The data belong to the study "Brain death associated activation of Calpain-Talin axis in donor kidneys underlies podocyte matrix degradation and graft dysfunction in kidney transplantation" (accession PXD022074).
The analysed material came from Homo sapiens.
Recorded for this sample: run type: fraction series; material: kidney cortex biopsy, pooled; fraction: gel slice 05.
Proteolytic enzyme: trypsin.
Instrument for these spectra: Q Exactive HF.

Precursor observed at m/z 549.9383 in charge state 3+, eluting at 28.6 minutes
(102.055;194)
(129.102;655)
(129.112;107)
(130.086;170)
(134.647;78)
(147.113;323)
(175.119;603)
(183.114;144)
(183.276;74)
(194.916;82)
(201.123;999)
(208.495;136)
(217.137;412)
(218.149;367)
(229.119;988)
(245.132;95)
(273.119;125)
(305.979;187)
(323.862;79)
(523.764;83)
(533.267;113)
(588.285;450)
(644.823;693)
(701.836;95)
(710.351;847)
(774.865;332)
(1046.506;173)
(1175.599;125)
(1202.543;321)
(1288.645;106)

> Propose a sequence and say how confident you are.
VEMLETERGQQEAK 0.99

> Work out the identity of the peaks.
102.055  imm(E)
129.102  y1-H2O
129.112  imm(R)
130.086  y1-NH3
147.113  y1
201.123  a2
217.137  internal-ML-CO
218.149  y2
229.119  b2
245.132  internal-ML
523.764  y9++
588.285  y10++
644.823  y11++
701.836  y12-NH3++
710.351  y12++
774.865  y13++
1046.506  y9
1288.645  y11

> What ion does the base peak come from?
You are looking at a2 at m/z 201.123, which corresponds to the first 2 residues (VE), charge 1+, minus CO.